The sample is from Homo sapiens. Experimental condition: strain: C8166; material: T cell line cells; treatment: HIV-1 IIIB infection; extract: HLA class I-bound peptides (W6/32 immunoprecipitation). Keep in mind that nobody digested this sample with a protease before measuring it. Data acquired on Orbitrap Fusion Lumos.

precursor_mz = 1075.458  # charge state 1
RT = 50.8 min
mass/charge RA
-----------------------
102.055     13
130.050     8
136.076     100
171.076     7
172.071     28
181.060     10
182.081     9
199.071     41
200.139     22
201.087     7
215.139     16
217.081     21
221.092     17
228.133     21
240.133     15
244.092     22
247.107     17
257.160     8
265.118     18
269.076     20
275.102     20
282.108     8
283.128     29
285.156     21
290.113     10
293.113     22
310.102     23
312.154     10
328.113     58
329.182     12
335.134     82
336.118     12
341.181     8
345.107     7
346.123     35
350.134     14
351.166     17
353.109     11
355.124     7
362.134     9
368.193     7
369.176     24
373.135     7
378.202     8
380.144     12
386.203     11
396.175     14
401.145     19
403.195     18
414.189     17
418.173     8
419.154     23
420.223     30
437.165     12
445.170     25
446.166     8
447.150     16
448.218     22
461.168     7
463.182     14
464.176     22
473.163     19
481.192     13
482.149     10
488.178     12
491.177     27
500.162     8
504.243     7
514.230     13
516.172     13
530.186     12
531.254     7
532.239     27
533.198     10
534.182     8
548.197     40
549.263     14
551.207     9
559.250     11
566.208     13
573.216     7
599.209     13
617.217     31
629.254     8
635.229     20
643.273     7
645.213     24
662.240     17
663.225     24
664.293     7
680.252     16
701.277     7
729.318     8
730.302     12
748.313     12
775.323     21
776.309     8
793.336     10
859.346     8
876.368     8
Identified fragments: 182.081 y1 +Y, 283.128 y2 +T, 217.081 b2 +ES, 346.123 b3 +E, 566.208 b5 +YG, 680.252 b6 +N, 793.336 b7 +I, 265.118 y2-H2O, 378.202 y3-H2O, 549.263 y5-H2O, 491.177 b4-H2O, 548.197 b5-H2O, 662.240 b6-H2O, 663.225 b6-NH3, 775.323 b7-H2O, 776.309 b7-NH3, 876.368 b8-H2O, 102.055 a1, 285.156 internal GNI, 329.182 internal NIT, 335.134 internal YGN, 350.134 internal EYG, 362.134 internal SEY-H2O, 380.144 internal SEY, 386.203 internal GNIT, 437.165 internal SEYG, 448.218 internal YGNI, 464.176 internal EYGN, 136.076 immonium Y
Assignment: ESEYGNITY, near certain
Theoretical neutral mass: 1074.4506 Da
Explained intensity: 38%
Backbone bonds with an ion: 6 of 8
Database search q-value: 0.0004
From protein: Tyrosine-protein phosphatase non-receptor type 6 (PTPN6, P29350)
Protein positions: 533-541
Species: Homo sapiens
Observed mass: 1074.451 Da